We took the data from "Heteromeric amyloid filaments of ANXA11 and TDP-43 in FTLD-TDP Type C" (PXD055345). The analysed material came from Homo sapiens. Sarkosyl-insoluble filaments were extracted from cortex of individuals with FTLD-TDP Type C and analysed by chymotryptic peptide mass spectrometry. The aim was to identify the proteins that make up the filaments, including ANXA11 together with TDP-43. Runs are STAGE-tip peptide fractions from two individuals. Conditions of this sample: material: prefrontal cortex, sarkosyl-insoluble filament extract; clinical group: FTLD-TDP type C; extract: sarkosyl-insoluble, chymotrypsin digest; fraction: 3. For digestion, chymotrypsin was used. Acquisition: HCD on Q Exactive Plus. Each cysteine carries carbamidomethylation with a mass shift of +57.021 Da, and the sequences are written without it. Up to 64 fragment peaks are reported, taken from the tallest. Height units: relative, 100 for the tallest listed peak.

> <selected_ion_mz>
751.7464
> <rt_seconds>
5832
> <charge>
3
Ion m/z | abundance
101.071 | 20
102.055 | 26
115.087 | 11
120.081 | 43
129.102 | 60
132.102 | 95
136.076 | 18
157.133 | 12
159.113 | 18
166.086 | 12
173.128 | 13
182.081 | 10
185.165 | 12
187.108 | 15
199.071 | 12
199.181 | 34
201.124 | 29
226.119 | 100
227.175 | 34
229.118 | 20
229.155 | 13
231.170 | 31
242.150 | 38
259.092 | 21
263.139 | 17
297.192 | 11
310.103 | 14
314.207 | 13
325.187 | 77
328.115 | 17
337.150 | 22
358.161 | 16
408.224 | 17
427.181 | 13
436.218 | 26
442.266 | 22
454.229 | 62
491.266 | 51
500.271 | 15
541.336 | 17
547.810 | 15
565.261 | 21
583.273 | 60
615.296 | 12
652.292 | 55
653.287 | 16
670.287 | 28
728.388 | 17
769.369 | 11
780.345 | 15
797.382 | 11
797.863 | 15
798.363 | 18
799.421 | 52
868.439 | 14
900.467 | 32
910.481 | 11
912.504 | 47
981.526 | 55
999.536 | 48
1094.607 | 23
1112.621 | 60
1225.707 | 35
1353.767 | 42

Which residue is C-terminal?
That is leucine or isoleucine (L/I).

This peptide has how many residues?
20 residues.

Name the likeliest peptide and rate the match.
ALKEVEEISLLQPQVEESVL, near certain, 99%

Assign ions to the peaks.
y1 = 132.102, y2 = 231.170, y8 = 900.467, b4 = 442.266, b5 = 541.336, b7 = 799.421, b8 = 912.504, b9 = 999.536, b9^2 = 500.271, b10 = 1112.621, b11 = 1225.707, b12 = 1353.767, b9-H2O = 981.526, b9-H2O^2 = 491.266, b10-H2O = 1094.607, b10-H2O^2 = 547.810, a2 = 157.133, internal-ISL = 314.207, internal-PQV = 325.187, internal-EVE = 358.161, internal-PQVE = 454.229, internal-PQVEE = 583.273, imm Q = 101.071, imm E = 102.055